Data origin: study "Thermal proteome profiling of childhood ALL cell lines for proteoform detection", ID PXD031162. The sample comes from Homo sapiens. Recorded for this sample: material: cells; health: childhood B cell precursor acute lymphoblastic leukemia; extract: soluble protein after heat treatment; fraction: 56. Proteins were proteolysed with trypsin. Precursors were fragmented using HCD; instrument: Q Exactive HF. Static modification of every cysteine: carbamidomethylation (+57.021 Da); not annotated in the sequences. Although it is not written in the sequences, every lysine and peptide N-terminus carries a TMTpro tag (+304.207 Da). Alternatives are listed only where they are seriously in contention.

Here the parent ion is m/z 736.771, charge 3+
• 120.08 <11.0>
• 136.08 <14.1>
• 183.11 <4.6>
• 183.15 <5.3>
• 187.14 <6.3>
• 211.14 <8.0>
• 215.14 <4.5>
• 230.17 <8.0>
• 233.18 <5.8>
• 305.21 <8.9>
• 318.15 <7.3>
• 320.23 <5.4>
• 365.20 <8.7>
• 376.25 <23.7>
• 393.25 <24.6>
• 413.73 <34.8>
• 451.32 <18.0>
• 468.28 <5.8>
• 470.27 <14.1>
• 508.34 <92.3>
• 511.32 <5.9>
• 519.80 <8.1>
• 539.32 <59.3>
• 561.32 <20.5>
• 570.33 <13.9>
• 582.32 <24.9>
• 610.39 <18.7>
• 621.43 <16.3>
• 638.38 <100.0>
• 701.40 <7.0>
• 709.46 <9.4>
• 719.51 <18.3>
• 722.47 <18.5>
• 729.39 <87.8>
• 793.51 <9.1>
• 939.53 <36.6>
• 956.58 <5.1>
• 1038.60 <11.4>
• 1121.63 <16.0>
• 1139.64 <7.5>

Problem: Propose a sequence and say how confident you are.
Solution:
- YNFPLVTLYATLGK | near certain, 99%

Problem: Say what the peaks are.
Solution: 508.34 y2, 729.39 b3, 939.53 b5, 582.32 b2, 722.47 y4, 451.32 y1, 621.43 y3, 1121.63 b7-H2O, 136.08 imm. Y, 1038.60 b6, 120.08 imm. F, 793.51 y5, 305.21 whole tag, 211.14 internal PL, 1139.64 b7, 701.40 a3, 187.14 internal TL-CO, 468.28 b1, 183.15 internal PL-CO, 956.58 y6, 215.14 internal TL